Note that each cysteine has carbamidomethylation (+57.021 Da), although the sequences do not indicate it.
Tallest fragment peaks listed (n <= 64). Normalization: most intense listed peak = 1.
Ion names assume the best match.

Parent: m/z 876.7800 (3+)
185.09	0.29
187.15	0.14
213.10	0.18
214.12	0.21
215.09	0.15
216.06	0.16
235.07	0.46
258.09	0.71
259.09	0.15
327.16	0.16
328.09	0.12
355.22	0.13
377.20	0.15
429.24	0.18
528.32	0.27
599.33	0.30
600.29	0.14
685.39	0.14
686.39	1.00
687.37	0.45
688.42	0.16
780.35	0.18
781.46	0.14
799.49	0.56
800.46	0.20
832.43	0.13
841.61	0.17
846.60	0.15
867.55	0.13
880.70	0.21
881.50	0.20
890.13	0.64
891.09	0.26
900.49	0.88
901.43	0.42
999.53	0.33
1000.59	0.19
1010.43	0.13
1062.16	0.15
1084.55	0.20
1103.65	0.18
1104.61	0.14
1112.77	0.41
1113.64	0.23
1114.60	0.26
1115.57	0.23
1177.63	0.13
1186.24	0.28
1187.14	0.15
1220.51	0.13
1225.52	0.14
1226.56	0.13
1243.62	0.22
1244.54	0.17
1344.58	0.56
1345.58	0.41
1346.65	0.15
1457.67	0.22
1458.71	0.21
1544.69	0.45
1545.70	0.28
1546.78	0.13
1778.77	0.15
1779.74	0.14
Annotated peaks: 185.09 [y1]; 258.09 [b3]; 377.20 [a4]; 429.24 [y3]; 528.32 [y4]; 599.33 [y5]; 600.29 [y5 iso1]; 686.39 [y6]; 687.37 [y6 iso1]; 799.49 [y7]; 800.46 [y7 iso1]; 832.43 [b8-H2O or y15-H2O^2]; 841.61 [y15^2]; 890.13 [y16^2]; 900.49 [y8]; 901.43 [y8 iso1]; 999.53 [y9]; 1000.59 [y9 iso1]; 1062.16 [y19^2]; 1084.55 [b10]; 1103.65 [y20-H2O^2]; 1112.77 [y20^2]; 1114.60 [y10]; 1115.57 [y10 iso1]; 1186.24 [y21^2]; 1225.52 [y11-H2O]; 1243.62 [y11]; 1244.54 [y11 iso1]; 1344.58 [y12]; 1345.58 [y12 iso1]; 1457.67 [y13]; 1458.71 [y13 iso1]; 1544.69 [y14]; 1545.70 [y14 iso1]; 1778.77 [y16]; 1779.74 [y16 iso1]
Interpretation: SGLFTNTEPHSITEDVTISAVMLR(+10.01)
Estimated probability: 99%
Modified residues: a heavy SILAC label on R24
Formula: C107[13C]6H184N26[15N]4O39S
Calculated mass: 2627.3140 Da
Error: +1.6 ppm
Explained intensity: 71%
Cleavages seen: 18 of 23
From protein: Nuclear pore complex protein Nup107 (NUP107, P57740)
Location: 119-142
Taxon: Homo sapiens
Order not shown by the fragments: S1-L3, N6-E8, M22-L23

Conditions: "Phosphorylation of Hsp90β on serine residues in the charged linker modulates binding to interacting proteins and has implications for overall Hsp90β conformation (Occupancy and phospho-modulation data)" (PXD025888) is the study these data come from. Species: Homo sapiens. What were the spectra measured on? Orbitrap Fusion. Fragments were measured at unit resolution, so match them within 0.5 m/z.